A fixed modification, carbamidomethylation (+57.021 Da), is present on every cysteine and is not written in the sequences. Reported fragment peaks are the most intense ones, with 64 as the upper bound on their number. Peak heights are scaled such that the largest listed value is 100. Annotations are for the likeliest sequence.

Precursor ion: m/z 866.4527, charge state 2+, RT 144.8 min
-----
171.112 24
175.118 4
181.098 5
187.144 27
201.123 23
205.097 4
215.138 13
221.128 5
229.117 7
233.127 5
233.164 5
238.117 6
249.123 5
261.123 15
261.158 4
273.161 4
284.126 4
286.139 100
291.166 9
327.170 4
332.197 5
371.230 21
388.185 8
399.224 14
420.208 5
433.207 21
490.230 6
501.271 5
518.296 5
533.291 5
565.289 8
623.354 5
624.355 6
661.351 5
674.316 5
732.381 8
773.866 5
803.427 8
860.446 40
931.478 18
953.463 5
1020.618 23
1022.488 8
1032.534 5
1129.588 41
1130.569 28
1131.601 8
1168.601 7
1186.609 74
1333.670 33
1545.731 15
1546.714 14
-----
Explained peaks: y3 at 291.17, y4 at 420.21, y5 at 533.29, y6 at 661.35, y7 at 732.38, y8 at 803.43, y9 at 860.45, y10 at 931.48, y11 at 1032.53, y12 at 1129.59, y12^2+ at 565.29, y13 at 1186.61, y14 at 1333.67, b2 at 171.11, b3 at 286.14, b4 at 399.22, y13-H2O at 1168.60, a4 at 371.23, int(LD-CO) at 201.12, int(FG) at 205.10, int(LD) at 229.12, int(IF-CO) at 233.16, int(IF) at 261.16, int(DIFG) at 433.21
Top candidate: GLDIFGPTAGAAQLEGSK
Match probability: 99%
Modified residues: none
Elemental formula: C76H122N20O26
Calculated mass: 1730.8839 Da
Explained intensity: 66%
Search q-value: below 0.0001
Protein match: Phosphoribosylamine--glycine ligase (purD, Q9HUV8)
Species: Pseudomonas aeruginosa
Order taken from the database: G1-L2, G16-K18

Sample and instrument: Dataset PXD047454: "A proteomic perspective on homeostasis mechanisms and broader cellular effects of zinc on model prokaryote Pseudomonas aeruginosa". The sample under study is from Pseudomonas aeruginosa PAO1. Cell pellets lysed in HEPES/SDS, benzonase, DTT/iodoacetamide, magnetic bead (SP3-like) clean-up, trypsin digestion; C18 nanoLC 240-min gradient on Q Exactive, DDA top10 and DIA 24 m/z windows. Recorded for this sample: material: cells; medium: M9 minimal medium; time: 16 h (mid-log phase). The proteins underwent trypsin digestion. The measurements were made on Q Exactive.